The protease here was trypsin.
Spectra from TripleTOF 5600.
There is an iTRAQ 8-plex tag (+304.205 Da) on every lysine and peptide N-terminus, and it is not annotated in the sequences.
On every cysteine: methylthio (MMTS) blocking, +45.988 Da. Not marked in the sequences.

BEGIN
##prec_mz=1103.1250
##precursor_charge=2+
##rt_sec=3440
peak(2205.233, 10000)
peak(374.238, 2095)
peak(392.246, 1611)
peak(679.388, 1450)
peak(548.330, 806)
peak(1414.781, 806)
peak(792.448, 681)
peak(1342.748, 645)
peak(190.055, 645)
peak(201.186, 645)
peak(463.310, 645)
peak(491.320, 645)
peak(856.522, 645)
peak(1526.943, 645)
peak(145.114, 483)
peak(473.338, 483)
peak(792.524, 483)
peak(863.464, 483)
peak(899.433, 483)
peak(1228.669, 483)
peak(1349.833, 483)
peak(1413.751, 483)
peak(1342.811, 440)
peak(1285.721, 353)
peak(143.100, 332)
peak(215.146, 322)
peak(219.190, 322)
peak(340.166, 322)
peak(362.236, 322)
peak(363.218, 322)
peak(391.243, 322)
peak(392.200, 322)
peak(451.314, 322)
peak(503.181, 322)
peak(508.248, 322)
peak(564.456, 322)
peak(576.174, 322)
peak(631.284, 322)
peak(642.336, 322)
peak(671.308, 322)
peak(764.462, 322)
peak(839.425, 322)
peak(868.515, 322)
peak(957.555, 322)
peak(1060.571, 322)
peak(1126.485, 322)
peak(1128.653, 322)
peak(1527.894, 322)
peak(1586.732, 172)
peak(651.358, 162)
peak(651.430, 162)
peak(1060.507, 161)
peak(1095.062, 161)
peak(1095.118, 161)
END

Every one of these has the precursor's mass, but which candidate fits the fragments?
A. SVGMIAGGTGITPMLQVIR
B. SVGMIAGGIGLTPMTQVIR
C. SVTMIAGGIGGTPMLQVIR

A, namely SVGMIAGGTGITPMLQVIR.

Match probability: 99%
Fragment assignments: b1+ = 392.246 | a2+ = 463.310 | b2+ = 491.320 | b3+ = 548.330 | b4+ = 679.388 | a5+ = 764.462 | b5+ = 792.448 | y7+ = 856.522 | y8+ = 957.555 | b9-H2O+ = 1060.571 | y12+ = 1285.721 | y13+ = 1342.748 | parent+ = 2205.233